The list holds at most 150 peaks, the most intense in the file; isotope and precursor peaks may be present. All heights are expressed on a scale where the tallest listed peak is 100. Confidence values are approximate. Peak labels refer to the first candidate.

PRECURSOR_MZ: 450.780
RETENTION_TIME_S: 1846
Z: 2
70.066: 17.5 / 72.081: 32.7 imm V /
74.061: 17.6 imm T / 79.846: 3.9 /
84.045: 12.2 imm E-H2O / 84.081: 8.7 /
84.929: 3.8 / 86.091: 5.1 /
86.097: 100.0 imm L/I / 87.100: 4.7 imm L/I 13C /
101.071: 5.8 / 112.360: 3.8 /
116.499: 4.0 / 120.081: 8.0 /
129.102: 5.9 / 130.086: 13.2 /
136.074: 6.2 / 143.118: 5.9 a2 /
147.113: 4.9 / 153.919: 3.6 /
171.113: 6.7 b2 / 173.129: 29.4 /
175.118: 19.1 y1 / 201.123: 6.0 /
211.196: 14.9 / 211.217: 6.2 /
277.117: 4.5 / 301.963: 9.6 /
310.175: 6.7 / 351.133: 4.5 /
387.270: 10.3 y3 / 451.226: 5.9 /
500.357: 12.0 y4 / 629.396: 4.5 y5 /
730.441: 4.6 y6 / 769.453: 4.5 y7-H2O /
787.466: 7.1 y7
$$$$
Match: LGTELVLR
Match probability: 0.99
Alternative assignments: n/a
Explained intensity: 57%
Backbone bonds with an ion: 6 of 7
Stretches of unproven order: V6-L7

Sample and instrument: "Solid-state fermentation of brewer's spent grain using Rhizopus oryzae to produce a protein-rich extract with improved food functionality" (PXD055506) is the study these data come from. The study's record names Hordeum vulgare and Rhizopus arrhizus. The sample: treatment: solid-state fermentation with Rhizopus oryzae. The peptides result from digestion with trypsin. Run on Q Exactive HF, fragmented with HCD.